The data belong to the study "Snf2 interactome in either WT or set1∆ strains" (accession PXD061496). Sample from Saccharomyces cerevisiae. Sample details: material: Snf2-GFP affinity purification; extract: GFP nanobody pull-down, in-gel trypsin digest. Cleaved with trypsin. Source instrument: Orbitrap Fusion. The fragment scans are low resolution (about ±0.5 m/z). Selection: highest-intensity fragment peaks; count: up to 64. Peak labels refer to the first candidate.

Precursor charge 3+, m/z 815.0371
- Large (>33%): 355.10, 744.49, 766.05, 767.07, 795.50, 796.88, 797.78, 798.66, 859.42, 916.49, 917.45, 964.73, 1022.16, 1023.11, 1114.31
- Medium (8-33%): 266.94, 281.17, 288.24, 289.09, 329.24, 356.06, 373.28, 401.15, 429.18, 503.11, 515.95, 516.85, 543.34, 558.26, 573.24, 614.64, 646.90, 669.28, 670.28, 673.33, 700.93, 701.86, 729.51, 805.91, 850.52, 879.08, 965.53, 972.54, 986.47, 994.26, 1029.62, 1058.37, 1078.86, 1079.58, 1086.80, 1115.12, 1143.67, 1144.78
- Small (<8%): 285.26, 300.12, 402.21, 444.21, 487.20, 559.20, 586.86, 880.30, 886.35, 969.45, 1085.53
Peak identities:
b3+	288.24
y3+	329.24
b4+	401.15
b4+ isotope	402.21
y4+	444.21
y5+	558.26
b6+	573.24
b7-H2O+	669.28
y6+	673.33
y13++	729.51
y7+ or b8+	744.49
y15++ or b16++	850.52
y8+	859.42
y16++	879.08
b17++	886.35
y18++	964.73
b10-NH3+	969.45
y9+	972.54
b10+	986.47
y19++	1022.16
b20++	1058.37
y20++	1078.86
b21++	1086.80
y21++	1114.31
Possible identities:
1. SEAIDGNGEIK(cam)GENIDADNDGPR: 35%
2. SEAIDGNGEIKGE(cam)NIDADNDGPR: 15%
3. SEAIDGNGEIKGENID(cam)ADNDGPR: 15%
4. SEAIDGNGE(cam)IKGENIDADNDGPR: 5%
5. something else: 30%
The doubt is over which residue is modified.